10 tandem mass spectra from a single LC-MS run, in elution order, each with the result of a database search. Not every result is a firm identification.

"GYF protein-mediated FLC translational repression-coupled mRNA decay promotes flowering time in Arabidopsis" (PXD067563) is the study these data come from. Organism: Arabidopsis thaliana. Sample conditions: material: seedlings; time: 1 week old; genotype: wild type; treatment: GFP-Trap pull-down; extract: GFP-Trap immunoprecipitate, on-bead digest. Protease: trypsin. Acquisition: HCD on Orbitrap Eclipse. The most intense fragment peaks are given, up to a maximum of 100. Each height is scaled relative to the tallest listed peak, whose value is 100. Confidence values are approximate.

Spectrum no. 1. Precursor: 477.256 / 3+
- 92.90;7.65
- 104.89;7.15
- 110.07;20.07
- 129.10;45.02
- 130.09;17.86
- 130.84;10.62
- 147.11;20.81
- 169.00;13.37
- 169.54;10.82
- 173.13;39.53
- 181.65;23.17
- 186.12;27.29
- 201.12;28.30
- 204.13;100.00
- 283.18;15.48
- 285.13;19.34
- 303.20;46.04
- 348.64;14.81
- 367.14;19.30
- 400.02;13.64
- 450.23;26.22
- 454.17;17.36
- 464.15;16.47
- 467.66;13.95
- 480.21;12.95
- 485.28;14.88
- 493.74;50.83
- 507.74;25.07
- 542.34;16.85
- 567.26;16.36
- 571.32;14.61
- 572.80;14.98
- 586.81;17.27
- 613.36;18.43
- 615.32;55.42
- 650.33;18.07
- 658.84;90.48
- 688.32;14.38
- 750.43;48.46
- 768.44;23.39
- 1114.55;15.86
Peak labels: 147.11 (y1); 204.13 (y2); 303.20 (y3); 542.34 (y6); 613.36 (y7); 750.43 (y8); 586.81 (y12²⁺); 615.32 (y13²⁺); 658.84 (y14²⁺); 201.12 (b2); 567.26 (b6); 129.10 (y1-H2O); 130.09 (y1-NH3); 186.12 (y2-H2O); 173.13 (a2); 367.14 (int. GGDH); 110.07 (Imm-H)
Best candidate: LSGGDHIHAGT(-18.01)VVGK
Probability: 85%

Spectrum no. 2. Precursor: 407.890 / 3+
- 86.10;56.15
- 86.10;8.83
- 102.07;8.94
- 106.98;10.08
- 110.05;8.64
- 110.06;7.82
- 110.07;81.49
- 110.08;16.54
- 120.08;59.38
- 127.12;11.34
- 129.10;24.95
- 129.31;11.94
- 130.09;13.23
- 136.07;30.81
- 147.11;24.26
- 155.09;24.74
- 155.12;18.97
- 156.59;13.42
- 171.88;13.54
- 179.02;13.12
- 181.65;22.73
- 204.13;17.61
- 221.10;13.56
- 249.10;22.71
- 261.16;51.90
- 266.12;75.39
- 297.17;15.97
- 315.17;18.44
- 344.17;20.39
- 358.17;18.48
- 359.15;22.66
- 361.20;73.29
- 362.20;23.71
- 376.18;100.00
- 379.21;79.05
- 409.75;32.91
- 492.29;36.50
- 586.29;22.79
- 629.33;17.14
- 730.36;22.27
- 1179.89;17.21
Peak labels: 147.11 (y1); 204.13 (y2); 261.16 (y3); 358.17 (y4); 629.33 (y7); 315.17 (y7²⁺); 266.12 (b2); 379.21 (b3); 492.29 (b4); 297.17 (b5²⁺); 129.10 (y1-H2O); 130.09 (y1-NH3); 249.10 (b2-NH3); 361.20 (b3-H2O); 86.10 (Imm-L/I); 110.07 (Imm-H)
Best candidate: HQLITATVN(-17.03)GGK
Probability: 75%

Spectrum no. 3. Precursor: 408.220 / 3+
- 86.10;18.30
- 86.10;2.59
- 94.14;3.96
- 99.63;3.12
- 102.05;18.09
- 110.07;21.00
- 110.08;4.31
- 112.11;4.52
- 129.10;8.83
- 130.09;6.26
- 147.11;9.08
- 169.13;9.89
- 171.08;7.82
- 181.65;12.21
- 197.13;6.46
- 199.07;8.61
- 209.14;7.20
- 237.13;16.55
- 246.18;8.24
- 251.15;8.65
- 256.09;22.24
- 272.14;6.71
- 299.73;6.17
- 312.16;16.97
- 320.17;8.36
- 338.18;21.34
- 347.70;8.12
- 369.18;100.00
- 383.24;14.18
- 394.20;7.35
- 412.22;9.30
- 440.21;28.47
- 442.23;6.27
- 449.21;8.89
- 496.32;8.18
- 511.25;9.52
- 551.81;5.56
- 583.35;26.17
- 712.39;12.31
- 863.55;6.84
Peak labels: 147.11 (y1); 246.18 (y2); 383.24 (y3); 496.32 (y4); 583.35 (y5); 712.39 (y6); 197.13 (b2); 312.16 (b3); 369.18 (b4); 440.21 (b5); 511.25 (b6); 129.10 (y1-H2O); 130.09 (y1-NH3); 347.70 (y6-H2O²⁺); 112.11 (a1); 169.13 (a2); 412.22 (a5); 209.14 (int. HV-CO); 237.13 (int. HV); 251.15 (int. LH); 320.17 (int. SLH-H2O); 338.18 (int. SLH); 86.10 (Imm-L/I); 102.05 (Imm-E); 110.07 (Imm-H)
Best candidate: (+26.02)-LGDGAAESLHVK
Probability: 90%

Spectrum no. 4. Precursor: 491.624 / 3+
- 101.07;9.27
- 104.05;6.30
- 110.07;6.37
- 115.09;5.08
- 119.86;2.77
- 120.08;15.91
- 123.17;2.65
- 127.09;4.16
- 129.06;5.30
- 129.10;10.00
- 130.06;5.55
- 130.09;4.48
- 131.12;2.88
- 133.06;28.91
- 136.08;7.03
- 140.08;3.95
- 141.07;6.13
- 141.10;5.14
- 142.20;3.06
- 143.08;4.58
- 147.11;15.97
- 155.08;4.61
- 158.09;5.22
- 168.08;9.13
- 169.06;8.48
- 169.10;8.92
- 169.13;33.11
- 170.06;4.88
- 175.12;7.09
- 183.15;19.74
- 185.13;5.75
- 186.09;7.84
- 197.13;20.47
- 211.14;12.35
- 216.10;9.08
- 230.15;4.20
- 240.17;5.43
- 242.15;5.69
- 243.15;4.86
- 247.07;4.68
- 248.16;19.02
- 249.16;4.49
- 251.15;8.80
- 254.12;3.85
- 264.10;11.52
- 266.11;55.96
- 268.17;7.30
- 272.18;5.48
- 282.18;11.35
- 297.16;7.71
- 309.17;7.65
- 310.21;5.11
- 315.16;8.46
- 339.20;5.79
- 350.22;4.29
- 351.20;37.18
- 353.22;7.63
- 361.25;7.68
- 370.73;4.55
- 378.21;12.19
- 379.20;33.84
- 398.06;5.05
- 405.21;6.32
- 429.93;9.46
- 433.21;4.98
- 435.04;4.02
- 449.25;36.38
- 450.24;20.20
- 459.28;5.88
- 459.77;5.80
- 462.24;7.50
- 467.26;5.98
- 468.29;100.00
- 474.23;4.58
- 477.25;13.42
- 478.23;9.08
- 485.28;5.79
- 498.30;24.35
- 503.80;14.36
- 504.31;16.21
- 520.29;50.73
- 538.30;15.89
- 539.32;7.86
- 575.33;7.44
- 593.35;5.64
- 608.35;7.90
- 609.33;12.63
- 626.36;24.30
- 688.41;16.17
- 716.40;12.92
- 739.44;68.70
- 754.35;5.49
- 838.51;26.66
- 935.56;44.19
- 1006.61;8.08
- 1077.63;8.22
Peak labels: 147.11 (y1); 248.16 (y2); 361.25 (y3); 498.30 (y4); 626.36 (y5); 739.44 (y6); 838.51 (y7); 935.56 (y8); 468.29 (y8²⁺); 1006.61 (y9); 503.80 (y9²⁺); 1077.63 (y10); 539.32 (y10²⁺); 429.93 (y12³⁺); 186.09 (b2); 467.26 (b5); 538.30 (b6); 129.10 (y1-H2O); 130.09 (y1-NH3); 230.15 (y2-H2O); 608.35 (y5-H2O); 609.33 (y5-NH3); 459.28 (y8-H2O²⁺); 459.77 (y8-NH3²⁺); 168.08 (b2-H2O); 169.06 (b2-NH3); 266.11 (b3-NH3); 378.21 (b4-H2O); 449.25 (b5-H2O); 450.24 (b5-NH3); 520.29 (b6-H2O); 716.40 (b8-H2O); 101.07 (a1); 158.09 (a2); 115.09 (int. AA-CO); 127.09 (int. GP-CO); 141.10 (int. AP-CO); 143.08 (int. AA); 155.08 (int. GP); 169.10 (int. AP); 169.13 (int. PV-CO); 183.15 (int. PL-CO); 185.13 (int. LA); 197.13 (int. PV); 211.14 (int. PL); 242.15 (int. LQ); 251.15 (int. HL); 268.17 (int. GPL); 282.18 (int. PLA); 310.21 (int. PVL); 339.20 (int. GPLA); 353.22 (int. PLAA); 688.41 (int. PVLQHL); 110.07 (Imm-H); 504.31 (y9²⁺+i)
Best candidate: QGPLAAPVLQHLTK
Probability: 99%

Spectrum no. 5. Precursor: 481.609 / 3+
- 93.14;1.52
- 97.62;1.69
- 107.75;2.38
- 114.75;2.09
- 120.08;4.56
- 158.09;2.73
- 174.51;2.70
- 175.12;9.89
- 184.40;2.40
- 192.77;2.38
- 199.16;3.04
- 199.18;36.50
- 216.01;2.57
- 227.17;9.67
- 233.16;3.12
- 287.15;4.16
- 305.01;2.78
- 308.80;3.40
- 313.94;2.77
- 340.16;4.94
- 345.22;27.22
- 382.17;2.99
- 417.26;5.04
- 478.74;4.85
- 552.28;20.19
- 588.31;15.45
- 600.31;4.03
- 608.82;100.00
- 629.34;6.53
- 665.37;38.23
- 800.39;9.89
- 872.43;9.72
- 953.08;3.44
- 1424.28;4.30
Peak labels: 175.12 (y1); 345.22 (y3); 588.31 (y5); 800.39 (y7); 478.74 (y8²⁺); 552.28 (y9²⁺); 608.82 (y10²⁺); 665.37 (y11²⁺); 227.17 (b2); 158.09 (y1-NH3); 600.31 (y10-NH3²⁺); 199.18 (a2); 417.26 (int. LFR); 120.08 (Imm-F)
Best candidate: ILLFRPDQN(+0.98)GLR
Probability: 98%

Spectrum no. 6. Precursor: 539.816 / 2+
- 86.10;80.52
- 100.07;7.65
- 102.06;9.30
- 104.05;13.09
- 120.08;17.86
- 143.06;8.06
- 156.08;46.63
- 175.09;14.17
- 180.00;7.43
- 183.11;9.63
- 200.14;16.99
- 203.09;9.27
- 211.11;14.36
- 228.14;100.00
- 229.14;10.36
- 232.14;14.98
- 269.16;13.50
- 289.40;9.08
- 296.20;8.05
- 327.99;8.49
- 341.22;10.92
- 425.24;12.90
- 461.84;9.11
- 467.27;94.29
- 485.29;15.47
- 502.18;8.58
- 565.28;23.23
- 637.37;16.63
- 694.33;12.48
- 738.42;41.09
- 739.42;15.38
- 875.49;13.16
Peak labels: 156.08 (y1); 269.16 (y2); 467.27 (y4); 637.37 (y6); 738.42 (y7); 228.14 (b2); 341.22 (b3); 211.11 (b2-NH3); 200.14 (a2); 86.10 (Imm-L/I)
Best candidate: LNITAVPTLH
Probability: 99%

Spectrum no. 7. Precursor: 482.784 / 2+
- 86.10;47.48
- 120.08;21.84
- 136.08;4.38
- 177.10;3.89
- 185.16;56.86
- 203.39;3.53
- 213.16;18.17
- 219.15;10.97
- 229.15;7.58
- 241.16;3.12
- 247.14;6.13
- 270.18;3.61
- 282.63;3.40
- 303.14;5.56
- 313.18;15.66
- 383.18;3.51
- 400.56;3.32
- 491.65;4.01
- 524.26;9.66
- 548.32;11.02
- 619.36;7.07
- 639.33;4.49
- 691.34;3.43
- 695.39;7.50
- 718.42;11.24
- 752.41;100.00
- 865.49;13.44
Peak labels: 229.15 (y2); 548.32 (y4); 695.39 (y5); 752.41 (y6); 865.49 (y7); 213.16 (b2); 270.18 (b3); 185.16 (a2); 524.26 (int. GFYR); 86.10 (Imm-L/I); 120.08 (Imm-F); 136.08 (Imm-Y)
Best candidate: VLGFYRPL
Probability: 99%

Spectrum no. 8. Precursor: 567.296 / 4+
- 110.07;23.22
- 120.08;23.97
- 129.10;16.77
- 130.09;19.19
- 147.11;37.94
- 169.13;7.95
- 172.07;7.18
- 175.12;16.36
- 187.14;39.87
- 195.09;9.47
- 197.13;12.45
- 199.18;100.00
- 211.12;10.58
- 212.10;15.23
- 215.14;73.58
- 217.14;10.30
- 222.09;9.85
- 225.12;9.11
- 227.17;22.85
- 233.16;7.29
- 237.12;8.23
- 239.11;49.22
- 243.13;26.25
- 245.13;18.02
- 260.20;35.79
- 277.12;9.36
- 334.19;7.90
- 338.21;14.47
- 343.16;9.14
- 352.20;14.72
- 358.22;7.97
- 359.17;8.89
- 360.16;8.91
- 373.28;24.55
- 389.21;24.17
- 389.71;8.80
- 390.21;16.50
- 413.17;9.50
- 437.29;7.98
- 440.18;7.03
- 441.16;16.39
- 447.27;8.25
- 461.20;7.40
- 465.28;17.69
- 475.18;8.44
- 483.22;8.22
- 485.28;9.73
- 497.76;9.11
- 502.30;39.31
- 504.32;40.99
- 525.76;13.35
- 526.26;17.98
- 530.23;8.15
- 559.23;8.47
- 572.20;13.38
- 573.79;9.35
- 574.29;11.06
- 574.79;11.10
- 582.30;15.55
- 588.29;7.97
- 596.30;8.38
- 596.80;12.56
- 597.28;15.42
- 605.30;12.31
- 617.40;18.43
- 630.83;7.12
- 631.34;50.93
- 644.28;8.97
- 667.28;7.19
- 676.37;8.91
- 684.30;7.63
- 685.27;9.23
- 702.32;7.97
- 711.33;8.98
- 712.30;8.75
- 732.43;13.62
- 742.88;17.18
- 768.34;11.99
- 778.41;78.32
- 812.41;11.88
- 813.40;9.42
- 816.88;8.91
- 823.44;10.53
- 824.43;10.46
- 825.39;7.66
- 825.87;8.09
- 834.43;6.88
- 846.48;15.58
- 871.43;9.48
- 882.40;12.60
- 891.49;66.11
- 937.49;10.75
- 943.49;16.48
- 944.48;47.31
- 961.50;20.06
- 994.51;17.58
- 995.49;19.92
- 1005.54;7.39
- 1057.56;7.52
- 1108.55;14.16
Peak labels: nothing assigned
Best candidate: no peptide assigned

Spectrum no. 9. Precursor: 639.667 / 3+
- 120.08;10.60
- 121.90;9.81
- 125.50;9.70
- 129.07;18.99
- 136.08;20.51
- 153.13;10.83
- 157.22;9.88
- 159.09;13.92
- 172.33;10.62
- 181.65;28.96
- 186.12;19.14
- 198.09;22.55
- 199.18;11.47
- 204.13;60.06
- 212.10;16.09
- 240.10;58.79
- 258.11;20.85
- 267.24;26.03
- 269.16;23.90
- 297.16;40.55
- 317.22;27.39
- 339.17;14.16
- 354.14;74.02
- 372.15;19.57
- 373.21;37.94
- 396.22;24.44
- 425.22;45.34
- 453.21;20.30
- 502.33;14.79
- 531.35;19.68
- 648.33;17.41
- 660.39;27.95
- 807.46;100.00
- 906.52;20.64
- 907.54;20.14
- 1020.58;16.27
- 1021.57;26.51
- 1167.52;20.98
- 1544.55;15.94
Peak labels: 373.21 (y3); 648.33 (y5); 198.09 (b2); 297.16 (b3); 396.22 (b4); 269.16 (a3); 120.08 (Imm-F); 136.08 (Imm-Y)
Best candidate: (+26.02)-NGVVQLIYNNQFQPEK
Probability: 40%

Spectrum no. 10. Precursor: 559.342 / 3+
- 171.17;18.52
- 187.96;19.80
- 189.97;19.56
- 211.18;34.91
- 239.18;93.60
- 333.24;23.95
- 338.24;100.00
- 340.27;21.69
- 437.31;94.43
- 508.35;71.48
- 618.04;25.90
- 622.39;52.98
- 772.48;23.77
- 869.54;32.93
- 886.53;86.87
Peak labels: 772.48 (y7); 886.53 (y8); 239.18 (b2); 338.24 (b3); 437.31 (b4); 508.35 (b5); 622.39 (b6); 211.18 (a2)
Best candidate: (+26.02)-VLVVANPANTNALILK
Probability: 40%